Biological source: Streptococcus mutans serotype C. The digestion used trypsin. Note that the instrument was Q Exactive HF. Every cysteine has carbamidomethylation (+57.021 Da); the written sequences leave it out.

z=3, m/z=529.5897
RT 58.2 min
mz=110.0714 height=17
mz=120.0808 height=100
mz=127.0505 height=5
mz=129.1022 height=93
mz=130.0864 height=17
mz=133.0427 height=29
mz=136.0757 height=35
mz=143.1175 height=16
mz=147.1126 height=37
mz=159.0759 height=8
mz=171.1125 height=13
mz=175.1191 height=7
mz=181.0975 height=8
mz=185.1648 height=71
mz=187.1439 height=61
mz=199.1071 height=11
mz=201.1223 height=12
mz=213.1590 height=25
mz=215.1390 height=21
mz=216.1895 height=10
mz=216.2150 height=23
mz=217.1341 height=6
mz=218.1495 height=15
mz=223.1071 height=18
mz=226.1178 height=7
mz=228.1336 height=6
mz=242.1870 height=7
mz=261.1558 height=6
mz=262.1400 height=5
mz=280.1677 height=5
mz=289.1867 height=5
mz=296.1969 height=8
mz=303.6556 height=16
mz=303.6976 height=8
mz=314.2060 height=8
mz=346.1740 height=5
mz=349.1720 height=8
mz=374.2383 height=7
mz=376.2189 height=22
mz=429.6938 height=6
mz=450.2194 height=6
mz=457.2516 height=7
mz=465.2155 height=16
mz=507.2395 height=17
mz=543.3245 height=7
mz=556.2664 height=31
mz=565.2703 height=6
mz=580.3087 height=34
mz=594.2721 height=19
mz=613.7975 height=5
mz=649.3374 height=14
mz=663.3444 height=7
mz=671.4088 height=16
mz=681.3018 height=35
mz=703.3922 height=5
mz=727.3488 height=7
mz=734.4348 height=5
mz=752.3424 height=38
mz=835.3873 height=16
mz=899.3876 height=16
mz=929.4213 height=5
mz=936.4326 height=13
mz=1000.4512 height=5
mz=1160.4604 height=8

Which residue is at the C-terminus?
It is lysine (K).

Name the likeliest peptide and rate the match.
VITLCTGDM[Oxidation]GFSAAK (confidence 0.99)

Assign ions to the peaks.
y1: 147.1126
y2: 218.1495
y3: 289.1867
y4: 376.2189
y6: 580.3087
y7: 727.3488
y9: 899.3876
y10: 1000.4512
y11: 1160.4604
b2: 213.1590
b3: 314.2060
y1-H2O: 129.1022
y1-NH3: 130.0864
y2-NH3: 201.1223
y7-CH4SO: 663.3444
y9-CH4SO: 835.3873
b3-H2O: 296.1969
a2: 185.1648
F immonium: 120.0808
C(cam) immonium: 133.0427
Likely also present: LKFPTFVASSGTSDK, 3+, precursor 528.95. Ions: b2 242.1870, y2 262.1400, y3 349.1720, y4 450.2194, y5 507.2395, y6 594.2721, y7 681.3018, y8 752.3424